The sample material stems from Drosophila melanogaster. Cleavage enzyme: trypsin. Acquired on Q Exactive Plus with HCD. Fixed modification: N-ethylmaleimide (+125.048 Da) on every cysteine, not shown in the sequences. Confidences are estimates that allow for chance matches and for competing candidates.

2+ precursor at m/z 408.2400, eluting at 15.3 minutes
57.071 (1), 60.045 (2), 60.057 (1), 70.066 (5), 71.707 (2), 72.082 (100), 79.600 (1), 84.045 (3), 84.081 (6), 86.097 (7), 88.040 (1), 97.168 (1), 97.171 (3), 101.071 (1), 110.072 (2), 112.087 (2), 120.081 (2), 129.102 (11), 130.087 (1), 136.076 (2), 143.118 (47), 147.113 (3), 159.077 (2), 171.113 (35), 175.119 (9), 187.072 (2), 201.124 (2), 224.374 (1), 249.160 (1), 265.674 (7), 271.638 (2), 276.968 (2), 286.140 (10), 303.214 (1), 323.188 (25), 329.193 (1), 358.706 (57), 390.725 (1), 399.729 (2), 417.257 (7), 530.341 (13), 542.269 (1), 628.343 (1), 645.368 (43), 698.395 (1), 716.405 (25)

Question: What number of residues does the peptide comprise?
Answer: It has 7 residues.

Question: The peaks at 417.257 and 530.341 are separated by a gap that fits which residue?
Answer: The spacing comes out at 113.084. That corresponds to leucine or isoleucine (L/I), residue mass 113.084.

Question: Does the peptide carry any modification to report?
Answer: Negative.

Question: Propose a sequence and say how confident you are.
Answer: VADLNKR, probability 0.99

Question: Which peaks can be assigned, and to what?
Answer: 175.12 (y1) | 303.21 (y2) | 417.26 (y3) | 530.34 (y4) | 265.67 (y4++) | 645.37 (y5) | 323.19 (y5++) | 716.41 (y6) | 358.71 (y6++) | 171.11 (b2) | 286.14 (b3) | 628.34 (y5-NH3) | 698.40 (y6-H2O) | 143.12 (a2) | 399.73 (prec-NH3++) | 159.08 (int AD-CO) | 187.07 (int AD) | 72.08 (immonium V) | 84.08 (immonium K-NH3) | 86.10 (immonium L/I) | 88.04 (immonium D) | 112.09 (immonium R-NH3)

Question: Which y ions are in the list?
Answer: y1, y2, y3, y4, y5 and y6.

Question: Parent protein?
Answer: Karst, isoform E (kst, A8JNJ6), residues 1527 to 1533.

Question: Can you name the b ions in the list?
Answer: b2 and b3.